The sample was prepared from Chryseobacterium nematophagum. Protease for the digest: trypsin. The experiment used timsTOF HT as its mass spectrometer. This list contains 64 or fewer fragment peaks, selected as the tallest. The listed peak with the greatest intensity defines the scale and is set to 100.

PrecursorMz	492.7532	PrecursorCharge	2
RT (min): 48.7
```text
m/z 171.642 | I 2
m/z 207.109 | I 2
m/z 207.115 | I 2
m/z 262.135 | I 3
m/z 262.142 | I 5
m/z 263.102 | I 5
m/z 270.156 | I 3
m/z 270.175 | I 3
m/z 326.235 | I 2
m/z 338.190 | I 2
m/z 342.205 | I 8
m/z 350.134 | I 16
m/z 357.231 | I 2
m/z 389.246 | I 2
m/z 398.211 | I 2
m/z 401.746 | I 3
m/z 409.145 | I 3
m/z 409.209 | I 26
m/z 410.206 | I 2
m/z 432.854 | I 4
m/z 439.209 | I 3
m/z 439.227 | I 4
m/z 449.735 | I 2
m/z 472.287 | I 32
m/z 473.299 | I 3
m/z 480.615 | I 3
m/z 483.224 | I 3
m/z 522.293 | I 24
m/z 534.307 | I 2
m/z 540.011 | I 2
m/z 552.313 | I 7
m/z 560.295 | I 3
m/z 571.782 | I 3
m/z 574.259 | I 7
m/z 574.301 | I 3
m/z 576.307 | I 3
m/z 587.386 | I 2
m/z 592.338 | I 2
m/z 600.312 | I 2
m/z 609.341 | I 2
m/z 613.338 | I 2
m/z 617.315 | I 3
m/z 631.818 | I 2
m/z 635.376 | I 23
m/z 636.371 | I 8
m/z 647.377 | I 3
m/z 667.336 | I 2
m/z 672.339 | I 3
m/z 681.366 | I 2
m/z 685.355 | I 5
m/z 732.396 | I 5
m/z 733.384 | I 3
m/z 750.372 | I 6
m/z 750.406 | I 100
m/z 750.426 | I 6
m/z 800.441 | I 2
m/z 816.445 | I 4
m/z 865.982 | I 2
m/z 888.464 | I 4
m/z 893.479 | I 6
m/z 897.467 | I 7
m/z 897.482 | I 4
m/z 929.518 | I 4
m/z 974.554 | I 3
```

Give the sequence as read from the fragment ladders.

Taking the precursor at m/z 492.7532 with its charge of 2+, we get a neutral mass of 983.492 Da.

y series from the C-terminal end, starting value H2O + H+ (19.018):
y2 262.142: +243.124 = maybe D + K, or R + S; order not shown
y3 409.209: +147.067 = F
y4 522.293: +113.084 = L/I
y5 635.376: +113.083 = L/I
y6 750.406: +115.030 = D
y7 897.467: +147.061 = F
The whole peptide (MH+) lies 87.03 above the last y ion, matching S

Starting from a proton (1.007), the b series reads from the N-terminus:
b(n) 350.134: +349.127 = maybe W + Y; order not shown
b(n) 576.307: +226.173 = possibly L/I + L/I
Mass difference, last b ion to MH+ minus H2O: 390.18 = an unresolved gap

Reading, N- to C-terminus: SFDLLF[gap 243.124] (unresolved stretches are given as masses). Leu and Ile weigh the same, so both are written L.

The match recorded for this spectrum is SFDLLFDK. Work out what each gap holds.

- DK: calculated 243.122, observed 243.124
Peptide mass: 983.496 Da (calculated).

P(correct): 0.99
Peak assignments:
y6+	750.406
y3+	409.209
y4+	522.293
y5+	635.376
b3+	350.134
DLL internal	342.205
y7+	897.467
y2+	262.142
y6-H2O+	732.396
FD internal	263.102
b5+	576.307
y6-NH3+	733.384
a2+	207.115